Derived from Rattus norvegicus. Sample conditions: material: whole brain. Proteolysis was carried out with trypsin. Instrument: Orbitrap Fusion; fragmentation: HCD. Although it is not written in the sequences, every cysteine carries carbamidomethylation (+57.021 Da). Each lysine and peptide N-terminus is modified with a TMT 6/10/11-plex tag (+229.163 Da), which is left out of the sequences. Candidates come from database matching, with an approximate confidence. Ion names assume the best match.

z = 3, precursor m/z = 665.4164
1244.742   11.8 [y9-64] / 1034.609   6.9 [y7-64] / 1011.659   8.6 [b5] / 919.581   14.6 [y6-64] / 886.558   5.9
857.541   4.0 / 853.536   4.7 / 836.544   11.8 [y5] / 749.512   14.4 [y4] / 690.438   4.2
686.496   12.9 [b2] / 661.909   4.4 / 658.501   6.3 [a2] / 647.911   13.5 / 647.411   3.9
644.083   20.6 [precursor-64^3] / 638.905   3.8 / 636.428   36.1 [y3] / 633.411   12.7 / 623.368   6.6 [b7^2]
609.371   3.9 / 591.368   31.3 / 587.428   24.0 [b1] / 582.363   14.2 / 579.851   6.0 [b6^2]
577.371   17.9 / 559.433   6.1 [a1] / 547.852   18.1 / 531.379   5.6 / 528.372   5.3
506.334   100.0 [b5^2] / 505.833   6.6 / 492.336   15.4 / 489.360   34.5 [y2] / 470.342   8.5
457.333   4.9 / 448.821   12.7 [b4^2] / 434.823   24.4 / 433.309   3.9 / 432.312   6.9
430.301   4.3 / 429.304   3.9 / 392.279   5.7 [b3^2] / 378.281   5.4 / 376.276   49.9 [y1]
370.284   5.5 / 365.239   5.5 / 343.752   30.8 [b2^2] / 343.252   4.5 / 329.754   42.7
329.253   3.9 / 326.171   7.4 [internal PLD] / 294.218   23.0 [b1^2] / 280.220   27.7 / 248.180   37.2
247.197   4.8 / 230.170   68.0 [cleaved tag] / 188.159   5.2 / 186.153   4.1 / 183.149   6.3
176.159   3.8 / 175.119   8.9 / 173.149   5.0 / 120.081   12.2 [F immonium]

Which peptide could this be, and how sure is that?
KVPLDM[Oxidation]SLFLK
Assignment confidence: secure, 99%

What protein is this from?
Unconventional myosin-Va (Myo5a, Q9QYF3), residues 1147 to 1157.

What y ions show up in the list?
y1, y2, y3, y4 and y5.